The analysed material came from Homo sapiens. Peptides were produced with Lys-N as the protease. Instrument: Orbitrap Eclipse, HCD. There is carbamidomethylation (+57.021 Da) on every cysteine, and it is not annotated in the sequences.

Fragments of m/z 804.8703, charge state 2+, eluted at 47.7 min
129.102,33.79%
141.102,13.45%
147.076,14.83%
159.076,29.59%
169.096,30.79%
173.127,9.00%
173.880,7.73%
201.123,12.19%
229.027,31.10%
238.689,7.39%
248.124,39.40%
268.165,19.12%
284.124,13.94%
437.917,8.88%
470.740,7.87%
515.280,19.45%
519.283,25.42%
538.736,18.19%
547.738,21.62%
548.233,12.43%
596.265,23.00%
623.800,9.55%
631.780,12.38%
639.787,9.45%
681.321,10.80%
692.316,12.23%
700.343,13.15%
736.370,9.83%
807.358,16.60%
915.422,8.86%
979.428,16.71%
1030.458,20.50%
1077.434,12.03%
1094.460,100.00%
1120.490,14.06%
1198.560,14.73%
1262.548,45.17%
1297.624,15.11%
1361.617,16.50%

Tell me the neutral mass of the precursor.
Result 1607.726 Da; calc: (m/z − 1.00728) × 2.

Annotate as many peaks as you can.
147.08 -> y2 | 248.12 -> y3 | 515.28 -> y6 | 692.32 -> b6 | 807.36 -> b7 | 979.43 -> b9 | 1094.46 -> b10 | 547.74 -> b10²⁺ | 596.27 -> b11²⁺ | 1262.55 -> b12 | 631.78 -> b12²⁺ | 1361.62 -> b13 | 681.32 -> b13²⁺ | 1030.46 -> b10-CH4SO | 1077.43 -> b10-NH3 | 538.74 -> b10-H2O²⁺ | 1198.56 -> b12-CH4SO | 1297.62 -> b13-CH4SO | 141.10 -> PA-CO internal | 159.08 -> TG internal | 169.10 -> PA internal | 173.13 -> SL-CO internal | 201.12 -> SL internal | 268.17 -> PAV internal | 284.12 -> ADP internal

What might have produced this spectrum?
#1 KM(+15.99)SESLDTADPAVTGA	0.99

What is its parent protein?
Ras-related protein Rab-3A (RAB3A, P20336), residues 186 to 201.